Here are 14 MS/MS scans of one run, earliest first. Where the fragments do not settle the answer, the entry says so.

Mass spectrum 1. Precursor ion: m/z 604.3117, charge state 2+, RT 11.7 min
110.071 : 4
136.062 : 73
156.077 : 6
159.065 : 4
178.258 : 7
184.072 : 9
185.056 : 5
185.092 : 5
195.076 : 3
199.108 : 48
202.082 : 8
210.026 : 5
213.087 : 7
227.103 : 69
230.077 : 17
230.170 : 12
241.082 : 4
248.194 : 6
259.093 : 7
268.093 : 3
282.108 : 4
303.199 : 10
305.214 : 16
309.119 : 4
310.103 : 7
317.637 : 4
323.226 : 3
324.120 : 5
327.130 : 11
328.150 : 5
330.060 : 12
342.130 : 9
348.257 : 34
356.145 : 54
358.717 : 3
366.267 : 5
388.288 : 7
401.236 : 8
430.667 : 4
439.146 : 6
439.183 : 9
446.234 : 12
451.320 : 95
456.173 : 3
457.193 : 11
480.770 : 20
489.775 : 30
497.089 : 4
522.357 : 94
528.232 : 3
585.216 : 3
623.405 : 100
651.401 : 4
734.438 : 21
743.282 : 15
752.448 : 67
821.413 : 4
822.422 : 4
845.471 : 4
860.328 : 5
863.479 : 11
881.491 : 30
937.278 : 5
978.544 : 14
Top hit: NDPEETAK(+304.21)
Match probability: 0.99
PTMs: a TMTpro tag on K8
Precursor mass error: +2.9 ppm
Matched intensity: 72%
Backbone bonds with an ion: 6 of 7
Residues whose order the peaks leave open: N1-D2
Identified fragments: 185.092 (internal DP-CO); 199.108 (internal PE-CO); 202.082 (a2); 213.087 (internal DP); 227.103 (internal PE); 230.077 (b2); 241.082 (internal EE-H2O); 259.093 (internal EE); 305.214 (cleaved tag); 309.119 (b3-H2O); 310.103 (b3-NH3); 324.120 (internal DPE-H2O); 327.130 (b3); 342.130 (internal DPE); 356.145 (internal PEE); 439.146 (b4-NH3); 451.320 (y1); 456.173 (b4); 457.193 (internal PEET); 480.770 (y6-H2O²⁺); 489.775 (y6²⁺); 522.357 (y2); 528.232 (internal PEETA); 585.216 (b5); 623.405 (y3); 734.438 (y4-H2O); 752.448 (y4); 863.479 (y5-H2O); 881.491 (y5); 978.544 (y6)

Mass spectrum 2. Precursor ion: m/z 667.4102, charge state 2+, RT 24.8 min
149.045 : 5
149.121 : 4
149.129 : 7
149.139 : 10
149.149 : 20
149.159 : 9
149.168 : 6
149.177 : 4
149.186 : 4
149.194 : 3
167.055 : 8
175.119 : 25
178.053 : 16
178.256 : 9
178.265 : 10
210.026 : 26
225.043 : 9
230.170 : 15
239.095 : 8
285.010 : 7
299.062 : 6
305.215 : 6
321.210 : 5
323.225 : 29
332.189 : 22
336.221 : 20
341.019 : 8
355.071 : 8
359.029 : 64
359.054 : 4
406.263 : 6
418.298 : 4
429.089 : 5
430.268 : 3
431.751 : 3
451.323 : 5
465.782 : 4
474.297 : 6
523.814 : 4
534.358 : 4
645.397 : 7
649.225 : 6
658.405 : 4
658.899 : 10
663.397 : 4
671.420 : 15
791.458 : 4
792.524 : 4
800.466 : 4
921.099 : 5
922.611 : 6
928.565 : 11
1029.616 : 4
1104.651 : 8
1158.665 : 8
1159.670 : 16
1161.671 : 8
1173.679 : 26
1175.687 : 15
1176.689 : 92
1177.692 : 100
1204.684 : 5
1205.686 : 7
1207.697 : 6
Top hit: TK(+304.21)EQLAALR
Match probability: 0.70
Not ruled out: something else, 0.30
Identified fragments: 175.119 (y1); 305.215 (cleaved tag); 523.814 (b7²⁺); 534.358 (b2); 658.405 (precursor-H2O²⁺); 658.899 (precursor-NH3²⁺); 663.397 (b3); 671.420 (y6); 791.458 (b4); 800.466 (y7)

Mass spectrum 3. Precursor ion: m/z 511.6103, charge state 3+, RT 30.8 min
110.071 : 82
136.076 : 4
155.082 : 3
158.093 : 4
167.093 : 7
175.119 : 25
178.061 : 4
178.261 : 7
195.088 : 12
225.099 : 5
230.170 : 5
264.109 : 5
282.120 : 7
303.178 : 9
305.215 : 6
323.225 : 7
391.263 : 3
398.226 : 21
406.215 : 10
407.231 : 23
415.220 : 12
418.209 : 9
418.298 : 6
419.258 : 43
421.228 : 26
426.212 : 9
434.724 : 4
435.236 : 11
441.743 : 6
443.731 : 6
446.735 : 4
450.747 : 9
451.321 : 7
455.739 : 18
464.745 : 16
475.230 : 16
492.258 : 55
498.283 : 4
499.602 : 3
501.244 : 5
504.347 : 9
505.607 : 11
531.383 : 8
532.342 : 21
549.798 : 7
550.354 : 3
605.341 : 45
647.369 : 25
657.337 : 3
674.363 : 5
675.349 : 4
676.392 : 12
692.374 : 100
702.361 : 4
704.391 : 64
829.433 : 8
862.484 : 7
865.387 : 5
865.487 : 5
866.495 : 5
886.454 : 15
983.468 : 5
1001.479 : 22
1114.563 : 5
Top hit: (+304.21)-NLN(+0.98)GHSIGPYR
Match probability: 0.99
PTMs: a TMTpro tag on the N-terminus and deamidation on N3
Precursor mass error: +1.5 ppm
Matched intensity: 83%
Backbone bonds with an ion: 9 of 10
Residues whose order the peaks leave open: P9-Y10
Identified fragments: 110.071 (imm. H); 136.076 (imm. Y); 155.082 (internal GP); 158.093 (y1-NH3); 167.093 (internal GH-CO); 175.119 (y1); 195.088 (internal GH); 225.099 (internal HS); 264.109 (internal GHS-H2O); 282.120 (internal GHS); 303.178 (y5²⁺); 305.215 (cleaved tag); 391.263 (a1); 406.215 (y7-H2O²⁺); 415.220 (y7²⁺); 418.209 (y3-NH3); 419.258 (b1); 421.228 (b5²⁺); 434.724 (y8-H2O²⁺); 435.236 (y3); 443.731 (y8²⁺); 455.739 (b6-H2O²⁺); 464.745 (b6²⁺); 475.230 (y4-NH3); 492.258 (y4); 501.244 (y9²⁺); 504.347 (a2); 505.607 (precursor-H2O³⁺); 532.342 (b2); 549.798 (b8²⁺); 605.341 (y5); 647.369 (b3); 674.363 (y6-H2O); 675.349 (y6-NH3); 676.392 (a4); 692.374 (y6); 704.391 (b4); 829.433 (y7); 886.454 (y8); 983.468 (y9-H2O); 1001.479 (y9); 1114.563 (y10)

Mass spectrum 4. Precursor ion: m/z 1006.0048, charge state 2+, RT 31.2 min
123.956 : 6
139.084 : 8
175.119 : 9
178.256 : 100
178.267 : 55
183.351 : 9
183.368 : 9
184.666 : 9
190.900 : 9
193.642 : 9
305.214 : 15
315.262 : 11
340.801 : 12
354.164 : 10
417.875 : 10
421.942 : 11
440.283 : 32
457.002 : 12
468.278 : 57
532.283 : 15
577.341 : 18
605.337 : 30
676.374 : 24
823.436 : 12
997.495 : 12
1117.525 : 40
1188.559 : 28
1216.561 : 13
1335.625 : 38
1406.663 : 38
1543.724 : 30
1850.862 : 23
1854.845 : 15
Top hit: (+304.21)-YHAFAGAEQAETAANR
Match probability: 0.90
PTMs: a TMTpro tag on the N-terminus
Precursor mass error: +3.5 ppm
Matched intensity: 55%
Backbone bonds with an ion: 7 of 15
Residues whose order the peaks leave open: G6-E11, T12-N15
Identified fragments: 175.119 (y1); 305.214 (cleaved tag); 440.283 (a1); 468.278 (b1); 532.283 (y5); 577.341 (a2); 605.337 (b2); 676.374 (b3); 823.436 (b4); 997.495 (precursor-NH3²⁺); 1117.525 (y11); 1188.559 (y12); 1335.625 (y13); 1406.663 (y14); 1543.724 (y15)

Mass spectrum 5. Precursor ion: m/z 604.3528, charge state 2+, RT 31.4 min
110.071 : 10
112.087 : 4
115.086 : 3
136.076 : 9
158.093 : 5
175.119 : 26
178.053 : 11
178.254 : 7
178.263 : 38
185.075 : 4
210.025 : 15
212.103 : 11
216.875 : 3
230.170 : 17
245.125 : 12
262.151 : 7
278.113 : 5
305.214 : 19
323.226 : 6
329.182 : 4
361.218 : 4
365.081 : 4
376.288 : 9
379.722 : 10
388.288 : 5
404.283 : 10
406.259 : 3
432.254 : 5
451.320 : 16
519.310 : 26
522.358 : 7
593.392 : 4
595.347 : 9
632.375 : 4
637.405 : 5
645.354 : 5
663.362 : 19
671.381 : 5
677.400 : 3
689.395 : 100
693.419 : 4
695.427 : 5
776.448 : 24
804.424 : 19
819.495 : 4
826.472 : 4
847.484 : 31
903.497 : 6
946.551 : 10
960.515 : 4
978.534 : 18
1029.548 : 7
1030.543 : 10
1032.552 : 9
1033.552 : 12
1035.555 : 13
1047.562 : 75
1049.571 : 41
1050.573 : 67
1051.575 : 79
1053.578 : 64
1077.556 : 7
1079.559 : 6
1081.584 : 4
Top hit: (+304.21)-VN(+0.98)GSLAVSR
Match probability: 0.99
PTMs: a TMTpro tag on the N-terminus and deamidation on N2
Precursor mass error: +1.5 ppm
Matched intensity: 36%
Backbone bonds with an ion: 8 of 8
Residues whose order the peaks leave open: none
Identified fragments: 112.087 (imm. R-NH3); 158.093 (y1-NH3); 175.119 (y1); 245.125 (y2-NH3); 262.151 (y2); 305.214 (cleaved tag); 329.182 (internal GSLA); 361.218 (y3); 376.288 (a1); 404.283 (b1); 432.254 (y4); 519.310 (b2); 595.347 (precursor-H2O²⁺); 632.375 (y6); 645.354 (b4-H2O); 663.362 (b4); 671.381 (y7-H2O); 689.395 (y7); 776.448 (b5); 804.424 (y8); 819.495 (a6); 847.484 (b6); 946.551 (b7)

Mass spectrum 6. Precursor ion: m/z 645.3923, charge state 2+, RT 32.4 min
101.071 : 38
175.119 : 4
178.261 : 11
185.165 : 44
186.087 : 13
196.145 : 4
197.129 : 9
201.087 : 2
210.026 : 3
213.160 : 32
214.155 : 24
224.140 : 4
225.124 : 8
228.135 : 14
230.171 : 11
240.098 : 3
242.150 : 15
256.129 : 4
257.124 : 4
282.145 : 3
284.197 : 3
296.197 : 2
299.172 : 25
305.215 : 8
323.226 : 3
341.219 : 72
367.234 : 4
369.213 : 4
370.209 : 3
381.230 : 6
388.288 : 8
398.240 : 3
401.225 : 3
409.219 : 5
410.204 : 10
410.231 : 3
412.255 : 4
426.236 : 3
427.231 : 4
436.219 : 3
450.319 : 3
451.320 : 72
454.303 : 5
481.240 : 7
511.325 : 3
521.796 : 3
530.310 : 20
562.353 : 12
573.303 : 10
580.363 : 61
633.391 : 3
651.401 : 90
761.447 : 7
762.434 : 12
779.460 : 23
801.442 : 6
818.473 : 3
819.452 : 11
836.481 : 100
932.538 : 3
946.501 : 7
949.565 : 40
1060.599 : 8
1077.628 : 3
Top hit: LVQLGQAEK(+304.21)
Match probability: 0.99
PTMs: a TMTpro tag on K9
Precursor mass error: +1.9 ppm
Matched intensity: 84%
Backbone bonds with an ion: 7 of 8
Residues whose order the peaks leave open: L1-V2
Identified fragments: 101.071 (imm. Q); 185.165 (a2); 186.087 (internal GQ); 201.087 (internal AE); 213.160 (b2); 214.155 (internal QL-CO); 228.135 (internal VQ); 242.150 (internal QL); 257.124 (internal GQA); 299.172 (internal QLG); 305.215 (cleaved tag); 341.219 (b3); 370.209 (internal LGQA); 381.230 (y4-H2O²⁺); 398.240 (internal VQLG); 410.231 (y5-NH3²⁺); 427.231 (internal QLGQ); 451.320 (y1); 454.303 (b4); 511.325 (b5); 530.310 (y7-H2O²⁺); 562.353 (y2-H2O); 580.363 (y2); 633.391 (y3-H2O); 651.401 (y3); 761.447 (y4-H2O); 762.434 (y4-NH3); 779.460 (y4); 818.473 (y5-H2O); 819.452 (y5-NH3); 836.481 (y5); 932.538 (y6-NH3); 949.565 (y6); 1060.599 (y7-NH3); 1077.628 (y7)

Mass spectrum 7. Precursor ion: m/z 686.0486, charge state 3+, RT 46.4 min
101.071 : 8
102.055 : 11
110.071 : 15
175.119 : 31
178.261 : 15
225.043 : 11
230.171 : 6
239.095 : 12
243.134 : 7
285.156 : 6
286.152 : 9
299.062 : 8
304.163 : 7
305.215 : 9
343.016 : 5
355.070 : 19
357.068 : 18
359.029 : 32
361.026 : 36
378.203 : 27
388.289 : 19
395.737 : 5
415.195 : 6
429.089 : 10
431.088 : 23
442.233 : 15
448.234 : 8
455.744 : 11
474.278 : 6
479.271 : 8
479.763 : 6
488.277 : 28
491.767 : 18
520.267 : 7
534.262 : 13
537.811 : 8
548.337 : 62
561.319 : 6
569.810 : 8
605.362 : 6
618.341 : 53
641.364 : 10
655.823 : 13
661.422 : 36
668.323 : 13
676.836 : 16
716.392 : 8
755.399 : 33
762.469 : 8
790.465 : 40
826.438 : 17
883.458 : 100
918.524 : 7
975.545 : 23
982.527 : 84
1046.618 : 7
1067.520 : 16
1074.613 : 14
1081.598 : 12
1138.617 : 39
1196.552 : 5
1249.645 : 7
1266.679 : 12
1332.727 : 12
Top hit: K(+304.21)DLEQGVVGAHGLLC(+57.02)R
Match probability: 0.99
PTMs: a TMTpro tag on K1 and carbamidomethylation on C15
Precursor mass error: +1.0 ppm
Matched intensity: 68%
Backbone bonds with an ion: 13 of 15
Residues whose order the peaks leave open: K1-D2, L14-C15
Identified fragments: 101.071 (imm. Q); 102.055 (imm. E); 110.071 (imm. H); 175.119 (y1); 243.134 (internal LE); 285.156 (internal QGV); 305.215 (cleaved tag); 378.203 (y6²⁺); 395.737 (b4²⁺); 442.233 (y8²⁺); 448.234 (y3); 479.271 (b6-H2O²⁺); 479.763 (b6-NH3²⁺); 488.277 (b6²⁺); 491.767 (y9²⁺); 537.811 (b7²⁺); 548.337 (b2); 561.319 (y4); 569.810 (y11²⁺); 618.341 (y5); 661.422 (b3); 755.399 (y6); 762.469 (a4); 790.465 (b4); 826.438 (y7); 883.458 (y8); 918.524 (b5); 975.545 (b6); 982.527 (y9); 1046.618 (a7); 1074.613 (b7); 1081.598 (y10); 1138.617 (y11); 1249.645 (y12-NH3); 1266.679 (y12)

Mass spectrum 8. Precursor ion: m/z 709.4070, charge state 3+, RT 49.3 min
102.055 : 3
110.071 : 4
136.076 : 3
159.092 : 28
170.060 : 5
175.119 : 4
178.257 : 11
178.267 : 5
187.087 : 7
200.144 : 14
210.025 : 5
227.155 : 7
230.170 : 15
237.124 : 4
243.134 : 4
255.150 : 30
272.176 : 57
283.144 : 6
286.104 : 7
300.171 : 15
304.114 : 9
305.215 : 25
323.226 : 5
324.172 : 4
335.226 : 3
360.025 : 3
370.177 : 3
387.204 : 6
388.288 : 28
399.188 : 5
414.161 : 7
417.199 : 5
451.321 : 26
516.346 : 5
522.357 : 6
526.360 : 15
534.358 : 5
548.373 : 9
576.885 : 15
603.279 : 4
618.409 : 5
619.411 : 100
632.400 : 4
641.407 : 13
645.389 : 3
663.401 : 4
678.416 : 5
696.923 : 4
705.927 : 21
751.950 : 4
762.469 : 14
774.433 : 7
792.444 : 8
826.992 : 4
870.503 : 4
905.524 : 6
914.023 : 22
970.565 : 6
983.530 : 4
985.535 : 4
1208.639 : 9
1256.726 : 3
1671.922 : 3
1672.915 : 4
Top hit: WLSSEIEETK(+304.21)PAK(+304.21)
Match probability: 0.99
PTMs: a TMTpro tag on K10 and a TMTpro tag on K13
Precursor mass error: +3.5 ppm
Matched intensity: 65%
Backbone bonds with an ion: 12 of 12
Residues whose order the peaks leave open: none
Identified fragments: 102.055 (imm. E); 159.092 (imm. W); 243.134 (internal EI); 272.176 (a2); 286.104 (internal SSE-H2O); 300.171 (b2); 304.114 (internal SSE); 305.215 (cleaved tag); 387.204 (b3); 417.199 (internal LSSE); 451.321 (y1); 516.346 (internal TK(+304.21)-H2O); 522.357 (y2); 526.360 (y4²⁺); 534.358 (internal TK(+304.21)); 576.885 (y5²⁺); 603.279 (b5); 619.411 (y3); 632.400 (y6-H2O²⁺); 641.407 (y6²⁺); 645.389 (internal ETK(+304.21)-H2O); 663.401 (internal ETK(+304.21)); 696.923 (y7-H2O²⁺); 705.927 (y7²⁺); 762.469 (y8²⁺); 792.444 (internal EETK(+304.21)); 826.992 (y9²⁺); 870.503 (y10²⁺); 914.023 (y11²⁺); 970.565 (y12²⁺)

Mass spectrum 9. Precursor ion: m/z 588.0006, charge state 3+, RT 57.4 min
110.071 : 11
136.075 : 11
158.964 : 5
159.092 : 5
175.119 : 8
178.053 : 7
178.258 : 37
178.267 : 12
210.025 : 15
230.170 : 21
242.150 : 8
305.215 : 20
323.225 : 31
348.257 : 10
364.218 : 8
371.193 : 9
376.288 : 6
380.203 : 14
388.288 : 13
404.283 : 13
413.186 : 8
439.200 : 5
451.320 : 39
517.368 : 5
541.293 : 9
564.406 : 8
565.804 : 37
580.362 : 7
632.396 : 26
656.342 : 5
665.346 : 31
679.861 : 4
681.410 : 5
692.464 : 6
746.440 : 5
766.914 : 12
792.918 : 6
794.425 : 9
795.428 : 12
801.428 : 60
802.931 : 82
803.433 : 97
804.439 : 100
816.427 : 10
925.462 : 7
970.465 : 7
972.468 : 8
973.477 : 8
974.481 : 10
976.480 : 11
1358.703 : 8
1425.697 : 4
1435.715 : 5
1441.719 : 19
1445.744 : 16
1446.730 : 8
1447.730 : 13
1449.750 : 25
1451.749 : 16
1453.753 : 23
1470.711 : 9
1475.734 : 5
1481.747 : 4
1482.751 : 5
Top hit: (+304.21)-VLDNAIETEK(+304.21) with a sodium ion in place of a proton (+21.982 Da); the site is not settled
Match probability: 0.40
Not ruled out: something else, 0.60
Identified fragments: 305.215 (cleaved tag); 376.288 (a1); 404.283 (b1); 451.320 (y1); 517.368 (b2); 565.804 (y7²⁺); 580.362 (y2); 632.396 (b3); 679.861 (y9²⁺); 681.410 (y3); 746.440 (b4); 1358.703 (y9)

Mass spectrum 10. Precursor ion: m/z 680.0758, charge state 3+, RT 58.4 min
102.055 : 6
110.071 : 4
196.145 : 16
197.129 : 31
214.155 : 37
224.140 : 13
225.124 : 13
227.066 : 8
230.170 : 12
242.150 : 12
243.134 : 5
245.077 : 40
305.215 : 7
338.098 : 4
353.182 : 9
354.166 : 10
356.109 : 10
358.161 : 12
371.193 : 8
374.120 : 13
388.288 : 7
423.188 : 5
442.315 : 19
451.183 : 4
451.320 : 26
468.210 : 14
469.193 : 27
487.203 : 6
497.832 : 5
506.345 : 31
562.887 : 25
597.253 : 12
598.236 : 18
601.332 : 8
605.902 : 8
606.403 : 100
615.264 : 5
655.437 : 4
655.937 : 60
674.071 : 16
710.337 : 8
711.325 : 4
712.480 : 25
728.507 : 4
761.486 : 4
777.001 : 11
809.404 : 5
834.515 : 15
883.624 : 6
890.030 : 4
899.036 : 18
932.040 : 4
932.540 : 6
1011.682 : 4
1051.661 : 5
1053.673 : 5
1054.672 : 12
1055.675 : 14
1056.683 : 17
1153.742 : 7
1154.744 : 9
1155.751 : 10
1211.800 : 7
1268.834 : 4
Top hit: QLEDELVSLQK(+304.21)K(+304.21)
Match probability: 0.99
PTMs: a TMTpro tag on K11 and a TMTpro tag on K12
Precursor mass error: +4.3 ppm
Matched intensity: 77%
Backbone bonds with an ion: 10 of 11
Residues whose order the peaks leave open: Q1-L2
Identified fragments: 102.055 (imm. E); 214.155 (a2); 224.140 (b2-H2O); 225.124 (b2-NH3); 227.066 (internal ED-H2O); 242.150 (b2); 243.134 (internal LE); 245.077 (internal ED); 305.215 (cleaved tag); 353.182 (b3-H2O); 354.166 (b3-NH3); 356.109 (internal EDE-H2O); 358.161 (internal LED); 371.193 (b3); 374.120 (internal EDE); 442.315 (y2²⁺); 451.320 (y1); 468.210 (b4-H2O); 469.193 (b4-NH3); 487.203 (internal LEDE); 497.832 (y3-NH3²⁺); 506.345 (y3²⁺); 562.887 (y4²⁺); 597.253 (b5-H2O); 598.236 (b5-NH3); 606.403 (y5²⁺); 615.264 (b5); 655.937 (y6²⁺); 674.071 (precursor-H2O³⁺); 710.337 (b6-H2O); 711.325 (b6-NH3); 712.480 (y7²⁺); 761.486 (internal SLQK(+304.21)); 777.001 (y8²⁺); 809.404 (b7-H2O); 834.515 (y9²⁺); 883.624 (y2); 890.030 (y10-H2O²⁺); 899.036 (y10²⁺); 1011.682 (y3); 1211.800 (y5)

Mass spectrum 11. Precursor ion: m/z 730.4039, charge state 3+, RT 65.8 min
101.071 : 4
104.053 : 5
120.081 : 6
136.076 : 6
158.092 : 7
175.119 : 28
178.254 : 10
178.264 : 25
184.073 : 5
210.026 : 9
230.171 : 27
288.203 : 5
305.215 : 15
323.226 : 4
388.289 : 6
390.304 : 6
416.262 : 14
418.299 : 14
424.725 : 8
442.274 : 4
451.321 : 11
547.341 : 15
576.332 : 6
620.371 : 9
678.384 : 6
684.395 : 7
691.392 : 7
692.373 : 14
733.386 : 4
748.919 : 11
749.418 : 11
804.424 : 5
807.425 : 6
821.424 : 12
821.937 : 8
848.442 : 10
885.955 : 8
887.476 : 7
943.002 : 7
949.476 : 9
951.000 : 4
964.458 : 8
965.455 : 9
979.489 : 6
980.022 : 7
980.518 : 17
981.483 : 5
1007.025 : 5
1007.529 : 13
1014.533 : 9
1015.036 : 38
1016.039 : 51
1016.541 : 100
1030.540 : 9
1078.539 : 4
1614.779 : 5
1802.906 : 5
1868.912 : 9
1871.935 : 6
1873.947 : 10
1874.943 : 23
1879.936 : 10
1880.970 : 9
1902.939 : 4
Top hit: (+304.21)-LEMEK(+304.21)QEFEQLR picked at isotope +1
Match probability: 0.99
PTMs: a TMTpro tag on the N-terminus and a TMTpro tag on K5
Matched intensity: 30%
Backbone bonds with an ion: 10 of 11
Residues whose order the peaks leave open: F8-E9
Identified fragments: 101.071 (imm. Q); 104.053 (imm. M); 120.081 (imm. F); 158.092 (y1-NH3); 175.119 (y1); 288.203 (y2); 305.215 (cleaved tag); 390.304 (a1); 416.262 (y3); 418.299 (b1); 547.341 (b2); 620.371 (b5²⁺); 678.384 (b3); 684.395 (b6²⁺); 691.392 (y8²⁺); 692.373 (y5); 748.919 (b7²⁺); 749.418 (b7²⁺ 13C); 807.425 (b4); 821.424 (y6); 885.955 (y11²⁺); 949.476 (y7); 951.000 (b10²⁺)

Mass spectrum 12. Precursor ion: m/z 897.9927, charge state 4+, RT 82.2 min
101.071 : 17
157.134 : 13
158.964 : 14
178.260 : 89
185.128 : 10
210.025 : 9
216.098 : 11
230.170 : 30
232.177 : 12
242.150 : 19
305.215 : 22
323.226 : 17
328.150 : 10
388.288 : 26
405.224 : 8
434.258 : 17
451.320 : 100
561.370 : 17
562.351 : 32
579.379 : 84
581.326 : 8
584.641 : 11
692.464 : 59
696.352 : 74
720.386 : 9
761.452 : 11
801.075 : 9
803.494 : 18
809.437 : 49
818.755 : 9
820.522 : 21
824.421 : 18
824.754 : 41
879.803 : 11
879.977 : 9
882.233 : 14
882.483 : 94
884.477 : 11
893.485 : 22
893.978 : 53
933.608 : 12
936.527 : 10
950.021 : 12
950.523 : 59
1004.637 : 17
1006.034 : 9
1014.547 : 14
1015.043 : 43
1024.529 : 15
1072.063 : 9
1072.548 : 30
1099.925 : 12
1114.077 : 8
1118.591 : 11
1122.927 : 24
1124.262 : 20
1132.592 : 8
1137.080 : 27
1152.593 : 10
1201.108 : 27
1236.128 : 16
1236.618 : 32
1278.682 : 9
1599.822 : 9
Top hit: (+304.21)-EFDISQQN(+0.98)SK(+304.21)IEDEQALALQLQK(+304.21)
Match probability: 0.75
Not ruled out: (+304.21)-EFDISQQNSK(+304.21)IEDEQ(+0.98)ALALQLQK(+304.21), 0.10; something else, 0.15
The peaks do not settle the modification site.
Identified fragments, taking the likeliest candidate: 101.071 (imm. Q); 157.134 (internal AL-CO); 185.128 (internal AL); 216.098 (internal SQ); 242.150 (internal LQ); 305.215 (cleaved tag); 434.258 (b1); 451.320 (y1); 561.370 (y2-H2O); 562.351 (y2-NH3); 579.379 (y2); 581.326 (b2); 692.464 (y3); 696.352 (b3); 803.494 (y4-NH3); 809.437 (b4); 820.522 (y4); 893.485 (precursor-H2O⁴⁺); 893.978 (b10²⁺); 933.608 (y5); 950.523 (b11²⁺); 1004.637 (y6); 1006.034 (b12-H2O²⁺); 1015.043 (b12²⁺); 1024.529 (b6); 1072.548 (b13²⁺); 1137.080 (b14²⁺); 1152.593 (b7); 1201.108 (b15²⁺); 1236.618 (b16²⁺)

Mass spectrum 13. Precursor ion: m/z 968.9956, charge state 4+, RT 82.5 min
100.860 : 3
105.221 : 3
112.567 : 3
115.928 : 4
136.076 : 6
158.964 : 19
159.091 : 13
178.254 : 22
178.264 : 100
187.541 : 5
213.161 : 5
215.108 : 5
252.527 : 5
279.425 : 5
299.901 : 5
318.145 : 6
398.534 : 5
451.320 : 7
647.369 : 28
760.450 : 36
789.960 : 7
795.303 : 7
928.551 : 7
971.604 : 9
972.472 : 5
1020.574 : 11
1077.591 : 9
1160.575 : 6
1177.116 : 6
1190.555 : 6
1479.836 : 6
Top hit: (+304.21)-VAGDLPYGWEQETDENGQVFFVDHINK(+304.21)R picked at isotope +1
Match probability: 0.70
Not ruled out: (+304.21)-VAGDLPYGWEQETDEN(+0.98)GQVFFVDHINK(+304.21)R, 0.15; something else, 0.15
The 1 Da shift has two readings: isotope or deamidation.
Identified fragments, taking the likeliest candidate: 136.076 (imm. Y); 159.091 (imm. W); 318.145 (internal PYG); 647.369 (b4); 760.450 (b5); 789.960 (y10²⁺); 971.604 (y5); 1020.574 (b7); 1077.591 (b8); 1479.836 (y9)

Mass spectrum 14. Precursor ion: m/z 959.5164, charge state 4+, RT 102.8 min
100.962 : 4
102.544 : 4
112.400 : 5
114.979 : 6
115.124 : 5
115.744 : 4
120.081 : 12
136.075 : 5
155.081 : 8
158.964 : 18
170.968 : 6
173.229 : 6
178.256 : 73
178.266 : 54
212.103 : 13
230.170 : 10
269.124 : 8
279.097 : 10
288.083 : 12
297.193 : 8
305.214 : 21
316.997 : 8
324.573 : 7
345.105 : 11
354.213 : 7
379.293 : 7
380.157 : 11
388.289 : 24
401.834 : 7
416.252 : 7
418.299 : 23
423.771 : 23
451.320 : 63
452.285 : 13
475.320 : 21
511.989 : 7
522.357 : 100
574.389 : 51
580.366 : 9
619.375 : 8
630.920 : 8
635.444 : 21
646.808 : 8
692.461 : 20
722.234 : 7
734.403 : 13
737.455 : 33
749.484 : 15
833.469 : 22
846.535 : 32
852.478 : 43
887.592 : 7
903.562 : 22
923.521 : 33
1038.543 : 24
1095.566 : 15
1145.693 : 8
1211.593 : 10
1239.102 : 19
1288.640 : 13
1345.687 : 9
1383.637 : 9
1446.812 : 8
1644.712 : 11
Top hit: (+304.21)-LGVYDADGDGDFDVDDAK(+304.21)VLLEGPGGLAK(+304.21) picked at isotope +1
Match probability: 0.99
PTMs: a TMTpro tag on the N-terminus, a TMTpro tag on K18 and a TMTpro tag on K29
Matched intensity: 64%
Backbone bonds with an ion: 18 of 28
Residues whose order the peaks leave open: D9-K18, L21-E22
Identified fragments: 120.081 (imm. F); 136.075 (imm. Y); 155.081 (internal GP); 212.103 (internal GPG); 269.124 (internal GPGG); 279.097 (internal YD); 288.083 (internal DGD); 305.214 (cleaved tag); 345.105 (internal DGDG); 418.299 (b1); 423.771 (y6²⁺); 451.320 (y1); 452.285 (y7²⁺); 475.320 (b2); 522.357 (y2); 574.389 (b3); 619.375 (internal DAK(+304.21)); 635.444 (y3); 692.461 (y4); 734.403 (internal DDAK(+304.21)); 737.455 (b4); 749.484 (y5); 846.535 (y6); 852.478 (b5); 903.562 (y7); 923.521 (b6); 1038.543 (b7); 1095.566 (b8); 1145.693 (y9); 1239.102 (b18²⁺); 1288.640 (b19²⁺)

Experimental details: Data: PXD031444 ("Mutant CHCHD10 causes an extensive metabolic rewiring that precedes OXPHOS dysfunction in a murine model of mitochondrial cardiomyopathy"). The biological material was derived from Mus musculus. Sample details: material: heart. Enzyme used for proteolysis: trypsin. Instrument = Orbitrap Fusion Lumos; fragmentation = HCD.